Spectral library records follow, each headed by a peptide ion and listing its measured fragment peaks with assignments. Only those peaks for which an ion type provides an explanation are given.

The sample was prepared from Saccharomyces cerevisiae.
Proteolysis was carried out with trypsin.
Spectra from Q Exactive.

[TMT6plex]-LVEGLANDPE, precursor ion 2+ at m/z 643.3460
1. 148.061|5 [y1]
2. 185.093|9 [int(DP-28)]
3. 213.088|6 [int(DP)]
4. 227.103|4 [y2-18]
5. 230.078|5 [int(ND)]
6. 230.171|69 [cleaved tag]
7. 245.114|100 [y2]
8. 315.260|15 [a1]
9. 343.255|34 [b1]
10. 360.141|6 [y3]
11. 414.329|12 [a2]
12. 442.324|61 [b2]
13. 543.373|5 [a3]
14. 571.367|25 [b3]
15. 628.388|62 [b4]
16. 713.478|21 [a5]
17. 741.473|39 [b5]
18. 812.510|15 [b6]
19. 926.554|8 [b7]
20. 1024.554|4 [b8-17]
21. 1041.581|12 [b8]
Posterior probability: 99%

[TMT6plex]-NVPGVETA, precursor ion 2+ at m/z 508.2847
1. 155.082|15 [int(PG)]
2. 173.092|41 [y2-18]
3. 191.103|34 [y2]
4. 230.171|44 [cleaved tag]
5. 254.151|5 [int(VPG)]
6. 316.219|7 [a1]
7. 344.214|56 [b1]
8. 415.288|36 [a2]
9. 443.283|79 [b2]
10. 540.337|6 [b3]
11. 569.362|8 [a4]
12. 597.357|100 [b4]
13. 668.431|34 [a5]
14. 696.426|28 [b5]
15. 797.473|5 [a6]
16. 825.468|10 [b6]
Posterior probability: 98%

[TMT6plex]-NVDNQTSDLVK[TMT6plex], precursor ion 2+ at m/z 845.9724
1. 230.171|100 [cleaved tag]
2. 316.219|11 [a1]
3. 344.214|48 [b1]
4. 376.277|59 [y1]
5. 415.288|23 [a2]
6. 443.283|18 [b2]
7. 475.346|17 [y2]
8. 558.310|65 [b3]
9. 588.430|35 [y3]
10. 672.355|16 [b4]
11. 703.457|8 [y4]
12. 790.490|10 [y5]
13. 800.412|17 [b5]
14. 836.967|8 [prec-18(2+)]
15. 837.458|15 [prec-17(2+)]
16. 891.536|12 [y6]
17. 901.458|11 [b6]
18. 1086.492|8 [b8-17]
19. 1103.520|44 [b8]
20. 1133.641|14 [y8]
21. 1216.605|18 [b9]
22. 1248.667|8 [y9]
23. 1315.674|11 [b10]
Posterior probability: 99%